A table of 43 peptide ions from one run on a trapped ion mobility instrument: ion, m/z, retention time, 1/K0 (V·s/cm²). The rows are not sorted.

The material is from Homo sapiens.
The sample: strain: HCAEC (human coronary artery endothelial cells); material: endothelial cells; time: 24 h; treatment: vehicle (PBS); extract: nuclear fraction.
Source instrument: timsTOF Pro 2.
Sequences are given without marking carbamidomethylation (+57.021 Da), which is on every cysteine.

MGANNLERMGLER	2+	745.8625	20.3	1.007
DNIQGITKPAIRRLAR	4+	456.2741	18.2	0.755
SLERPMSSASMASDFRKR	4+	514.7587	15.7	0.802
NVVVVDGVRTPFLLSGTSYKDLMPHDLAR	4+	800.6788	45.2	1.014
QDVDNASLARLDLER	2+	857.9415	26.9	1.080
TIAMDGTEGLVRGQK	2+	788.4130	20.0	1.081
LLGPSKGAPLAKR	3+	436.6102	11.0	0.776
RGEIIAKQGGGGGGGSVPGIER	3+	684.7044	14.4	0.876
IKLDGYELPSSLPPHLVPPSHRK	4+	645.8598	34.2	0.921
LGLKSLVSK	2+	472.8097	18.7	0.827
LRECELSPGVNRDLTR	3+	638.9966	16.5	0.918
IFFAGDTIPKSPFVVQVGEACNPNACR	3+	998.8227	45.3	1.035
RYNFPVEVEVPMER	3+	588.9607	36.5	0.809
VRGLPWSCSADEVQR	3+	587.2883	23.0	0.804
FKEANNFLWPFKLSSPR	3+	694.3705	41.7	0.892
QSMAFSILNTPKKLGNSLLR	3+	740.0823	40.7	0.993
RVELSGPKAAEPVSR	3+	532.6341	12.2	0.856
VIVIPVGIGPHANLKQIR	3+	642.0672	34.0	0.885
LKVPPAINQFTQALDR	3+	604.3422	41.6	0.825
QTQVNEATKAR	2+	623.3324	7.6	0.950
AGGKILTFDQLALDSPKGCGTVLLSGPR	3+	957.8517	42.2	1.087
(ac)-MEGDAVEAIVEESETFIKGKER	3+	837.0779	51.9	1.037
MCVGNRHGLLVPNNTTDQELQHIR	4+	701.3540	24.1	0.987
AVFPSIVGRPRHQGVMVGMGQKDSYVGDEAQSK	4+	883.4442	26.7	0.983
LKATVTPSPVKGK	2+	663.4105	9.3	0.963
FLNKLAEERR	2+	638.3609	11.0	0.966
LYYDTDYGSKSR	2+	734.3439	13.5	1.025
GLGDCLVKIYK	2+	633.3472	29.6	0.970
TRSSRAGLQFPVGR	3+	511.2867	14.9	0.787
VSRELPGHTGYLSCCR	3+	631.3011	13.4	0.837
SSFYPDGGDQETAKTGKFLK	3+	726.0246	20.8	0.929
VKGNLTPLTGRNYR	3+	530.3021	12.3	0.834
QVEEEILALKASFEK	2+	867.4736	39.1	1.129
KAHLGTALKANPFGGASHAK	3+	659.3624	12.4	0.929
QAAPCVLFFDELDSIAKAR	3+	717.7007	51.0	0.998
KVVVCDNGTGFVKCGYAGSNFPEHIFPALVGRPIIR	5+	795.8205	42.7	1.039
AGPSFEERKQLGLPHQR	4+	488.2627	14.5	0.762
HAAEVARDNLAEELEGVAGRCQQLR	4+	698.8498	30.8	0.977
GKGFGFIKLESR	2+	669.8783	22.3	1.007
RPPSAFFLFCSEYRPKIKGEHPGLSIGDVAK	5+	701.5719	37.5	0.962
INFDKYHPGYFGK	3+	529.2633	22.4	0.799
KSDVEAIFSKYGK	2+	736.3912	21.4	1.005
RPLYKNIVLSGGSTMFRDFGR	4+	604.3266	33.9	0.932